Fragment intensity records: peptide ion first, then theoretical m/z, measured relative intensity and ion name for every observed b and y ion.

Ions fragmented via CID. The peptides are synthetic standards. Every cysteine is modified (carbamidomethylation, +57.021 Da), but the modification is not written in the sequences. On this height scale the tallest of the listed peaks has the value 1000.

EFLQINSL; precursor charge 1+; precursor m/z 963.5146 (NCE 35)
pic 834.472 intensité 20 (y7); pic 832.420 intensité 980 (b7); pic 745.388 intensité 520 (b6); pic 687.404 intensité 300 (y6); pic 631.345 intensité 1000 (b5)
pic 574.320 intensité 340 (y5); pic 518.261 intensité 420 (b4); pic 446.261 intensité 60 (y4); pic 390.202 intensité 130 (b3); pic 333.177 intensité 10 (y3)
pic 277.118 intensité 30 (b2)

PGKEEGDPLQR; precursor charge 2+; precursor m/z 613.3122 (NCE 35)
pic 1051.505 intensité 30 (b10); pic 943.448 intensité 140 (y8); pic 814.405 intensité 150 (y7); pic 713.310 intensité 520 (b7); pic 685.363 intensité 140 (y6)
pic 628.341 intensité 20 (y5); pic 598.283 intensité 40 (b6); pic 564.786 intensité 130 (y10(2+)); pic 541.262 intensité 80 (b5); pic 536.275 intensité 150 (y9(2+))
pic 526.256 intensité 20 (b10(2+)); pic 513.314 intensité 1000 (y4); pic 462.227 intensité 30 (b9(2+)); pic 412.219 intensité 90 (b4); pic 405.685 intensité 10 (b8(2+))
pic 303.178 intensité 10 (y2); pic 283.176 intensité 70 (b3)

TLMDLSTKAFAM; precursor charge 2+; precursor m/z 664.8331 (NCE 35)
pic 1179.608 intensité 600 (b11); pic 1114.527 intensité 250 (y10); pic 1108.571 intensité 1000 (b10); pic 983.487 intensité 180 (y9); pic 961.502 intensité 320 (b9)
pic 890.465 intensité 200 (b8); pic 868.460 intensité 160 (y8); pic 762.370 intensité 100 (b7); pic 755.376 intensité 530 (y7); pic 614.309 intensité 60 (y11(2+))
pic 590.308 intensité 950 (b11(2+)); pic 574.291 intensité 360 (b5); pic 567.296 intensité 240 (y5); pic 557.767 intensité 280 (y10(2+)); pic 554.789 intensité 340 (b10(2+))
pic 492.247 intensité 10 (y9(2+)); pic 481.255 intensité 80 (b9(2+)); pic 461.206 intensité 140 (b4); pic 439.201 intensité 110 (y4); pic 378.191 intensité 10 (y7(2+))
pic 368.164 intensité 90 (y3); pic 346.180 intensité 50 (b3); pic 334.675 intensité 10 (y6(2+)); pic 221.095 intensité 270 (y2); pic 215.139 intensité 120 (b2)

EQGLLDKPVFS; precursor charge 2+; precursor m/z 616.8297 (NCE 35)
pic 1127.609 intensité 20 (b10); pic 980.541 intensité 320 (b9); pic 975.551 intensité 270 (y9); pic 918.529 intensité 40 (y8); pic 805.445 intensité 970 (y7)
pic 784.420 intensité 70 (b7); pic 692.361 intensité 1000 (y6); pic 656.325 intensité 170 (b6); pic 577.334 intensité 370 (y5); pic 564.308 intensité 270 (b10(2+))
pic 552.308 intensité 10 (y10(2+)); pic 541.298 intensité 200 (b5); pic 488.279 intensité 30 (y9(2+)); pic 449.239 intensité 190 (y4); pic 428.214 intensité 90 (b4)
pic 315.130 intensité 30 (b3); pic 258.108 intensité 60 (b2); pic 253.118 intensité 420 (y2)

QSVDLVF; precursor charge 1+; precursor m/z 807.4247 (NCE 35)
pic 642.346 intensité 1000 (b6); pic 592.334 intensité 20 (y5); pic 543.277 intensité 260 (b5); pic 493.266 intensité 30 (y4); pic 430.193 intensité 70 (b4)
pic 315.166 intensité 20 (b3)

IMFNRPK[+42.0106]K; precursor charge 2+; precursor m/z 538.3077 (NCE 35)
pic 962.524 intensité 120 (y7); pic 929.503 intensité 220 (b7); pic 831.484 intensité 1000 (y6); pic 759.397 intensité 40 (b6); pic 684.415 intensité 230 (y5)
pic 662.344 intensité 170 (b5); pic 570.372 intensité 100 (y4); pic 506.243 intensité 190 (b4); pic 481.766 intensité 660 (y7(2+)); pic 465.255 intensité 110 (b7(2+))
pic 416.245 intensité 620 (y6(2+)); pic 414.271 intensité 160 (y3); pic 392.200 intensité 40 (b3); pic 342.711 intensité 40 (y5(2+)); pic 331.676 intensité 20 (b5(2+))
pic 317.218 intensité 30 (y2); pic 285.690 intensité 20 (y4(2+)); pic 245.132 intensité 160 (b2)

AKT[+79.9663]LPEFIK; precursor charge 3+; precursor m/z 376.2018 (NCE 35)
pic 867.401 intensité 20 (b7); pic 720.333 intensité 30 (b6); pic 633.361 intensité 190 (y5); pic 536.308 intensité 380 (y4); pic 528.280 intensité 230 (y8(2+))
pic 494.237 intensité 50 (b4); pic 490.746 intensité 50 (b8(2+)); pic 434.204 intensité 50 (b7(2+)); pic 407.265 intensité 810 (y3); pic 381.153 intensité 20 (b3)
pic 360.670 intensité 500 (b6(2+)); pic 317.184 intensité 1000 (y5(2+)); pic 296.149 intensité 150 (b5(2+)); pic 268.658 intensité 20 (y4(2+)); pic 260.197 intensité 140 (y2)
pic 247.622 intensité 340 (b4(2+)); pic 204.136 intensité 110 (y3(2+)); pic 200.139 intensité 120 (b2); pic 147.113 intensité 270 (y1)

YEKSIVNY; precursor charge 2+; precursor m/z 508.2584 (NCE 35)
pic 852.446 intensité 80 (y7); pic 834.436 intensité 670 (b7); pic 723.404 intensité 700 (y6); pic 720.393 intensité 1000 (b6); pic 621.324 intensité 190 (b5)
pic 595.309 intensité 70 (y5); pic 421.208 intensité 60 (b3); pic 417.721 intensité 200 (b7(2+)); pic 395.193 intensité 260 (y3); pic 362.205 intensité 10 (y6(2+))
pic 360.700 intensité 10 (b6(2+)); pic 296.124 intensité 660 (y2); pic 293.113 intensité 390 (b2); pic 182.081 intensité 310 (y1)

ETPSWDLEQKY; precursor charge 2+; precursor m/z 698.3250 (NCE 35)
pic 1165.552 intensité 110 (y9); pic 1086.474 intensité 40 (b9); pic 1068.500 intensité 40 (y8); pic 981.468 intensité 40 (y7); pic 958.415 intensité 20 (b8)
pic 829.373 intensité 30 (b7); pic 795.388 intensité 130 (y6); pic 680.361 intensité 190 (y5); pic 633.804 intensité 20 (y10(2+)); pic 607.788 intensité 210 (b10(2+))
pic 601.262 intensité 20 (b5); pic 583.280 intensité 1000 (y9(2+)); pic 567.277 intensité 70 (y4); pic 438.235 intensité 40 (y3); pic 310.176 intensité 50 (y2)
pic 231.098 intensité 10 (b2)

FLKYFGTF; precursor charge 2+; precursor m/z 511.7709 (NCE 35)
pic 875.466 intensité 50 (y7); pic 857.456 intensité 320 (b7); pic 762.382 intensité 1000 (y6); pic 756.408 intensité 50 (b6); pic 699.386 intensité 100 (b5)
pic 634.287 intensité 60 (y5); pic 552.318 intensité 40 (b4); pic 471.224 intensité 40 (y4); pic 438.237 intensité 50 (y7(2+)); pic 429.231 intensité 110 (b7(2+))
pic 389.255 intensité 30 (b3); pic 324.155 intensité 40 (y3); pic 267.134 intensité 30 (y2); pic 261.160 intensité 280 (b2); pic 166.086 intensité 120 (y1)

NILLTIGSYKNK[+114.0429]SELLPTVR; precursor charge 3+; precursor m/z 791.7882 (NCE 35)
pic 1270.711 intensité 10 (y10); pic 1217.689 intensité 50 (b11); pic 1156.668 intensité 20 (y9); pic 1130.157 intensité 10 (y19(2+)); pic 1103.646 intensité 20 (b10)
pic 1100.123 intensité 40 (b19(2+)); pic 1073.615 intensité 970 (y18(2+)); pic 1050.589 intensité 10 (b18(2+)); pic 1017.073 intensité 500 (y17(2+)); pic 1000.065 intensité 20 (b17(2+))
pic 975.551 intensité 20 (b9); pic 960.531 intensité 690 (y16(2+)); pic 951.538 intensité 340 (b16(2+)); pic 914.531 intensité 270 (y8); pic 910.007 intensité 640 (y15(2+))
pic 894.996 intensité 100 (b15(2+)); pic 853.465 intensité 1000 (y14(2+)); pic 838.454 intensité 60 (b14(2+)); pic 827.499 intensité 210 (y7); pic 824.954 intensité 400 (y13(2+))
pic 812.488 intensité 30 (b8); pic 781.438 intensité 140 (y12(2+)); pic 773.933 intensité 90 (b13(2+)); pic 730.417 intensité 180 (b12(2+)); pic 725.456 intensité 70 (b7)
pic 699.907 intensité 180 (y11(2+)); pic 698.456 intensité 250 (y6); pic 668.434 intensité 100 (b6); pic 635.859 intensité 110 (y10(2+)); pic 585.372 intensité 250 (y5)
pic 578.838 intensité 60 (y9(2+)); pic 555.350 intensité 110 (b5); pic 552.327 intensité 10 (b10(2+)); pic 472.288 intensité 610 (y4); pic 457.769 intensité 30 (y8(2+))
pic 454.302 intensité 150 (b4); pic 414.253 intensité 10 (y7(2+)); pic 375.235 intensité 20 (y3); pic 341.218 intensité 310 (b3); pic 293.190 intensité 20 (y5(2+))
pic 228.134 intensité 40 (b2)

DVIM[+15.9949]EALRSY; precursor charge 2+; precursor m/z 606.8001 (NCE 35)
pic 1031.519 intensité 400 (b9); pic 998.498 intensité 80 (y8); pic 944.487 intensité 1000 (b8); pic 885.413 intensité 260 (y7); pic 788.386 intensité 460 (b7)
pic 738.378 intensité 180 (y6); pic 675.302 intensité 220 (b6); pic 549.287 intensité 10 (y9(2+)); pic 538.298 intensité 250 (y4); pic 516.263 intensité 530 (b9(2+))
pic 499.752 intensité 640 (y8(2+)); pic 475.222 intensité 120 (b4); pic 472.747 intensité 720 (b8(2+)); pic 443.210 intensité 60 (y7(2+)); pic 425.214 intensité 720 (y3)
pic 328.187 intensité 90 (b3); pic 269.113 intensité 480 (y2); pic 215.103 intensité 70 (b2); pic 182.081 intensité 90 (y1)